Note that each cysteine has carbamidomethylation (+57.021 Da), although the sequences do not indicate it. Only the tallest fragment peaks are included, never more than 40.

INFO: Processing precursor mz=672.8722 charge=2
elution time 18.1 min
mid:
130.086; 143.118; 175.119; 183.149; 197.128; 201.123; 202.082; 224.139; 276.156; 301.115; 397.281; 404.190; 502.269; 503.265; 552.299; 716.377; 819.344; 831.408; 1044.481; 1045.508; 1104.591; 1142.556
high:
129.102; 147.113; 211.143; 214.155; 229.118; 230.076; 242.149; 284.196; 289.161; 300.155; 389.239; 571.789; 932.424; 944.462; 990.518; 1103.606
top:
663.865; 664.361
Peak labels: y1 +K = 147.113, y8 = 990.518, y9 +L = 1103.606, y9^2+ = 552.299, b2 +QI = 242.149, y1-H2O = 129.102, y1-NH3 = 130.086, b2-H2O = 224.139, a2 = 214.155, precursor-H2O^2+ = 663.865, precursor-NH3^2+ = 664.361
Candidate: QILEENKETLK (high)
Formula: C58H101N15O21; Calculated monoisotopic mass: 1343.7296 Da; Error: +0.1 ppm; Matched intensity: 41%; Bonds covered: 3 of 10; Order not fixed by the main ion series: Q1-I2, E4-L10

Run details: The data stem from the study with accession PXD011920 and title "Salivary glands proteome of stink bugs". Peptides were generated by digestion with trypsin. For these measurements the instrument was Q Exactive Plus.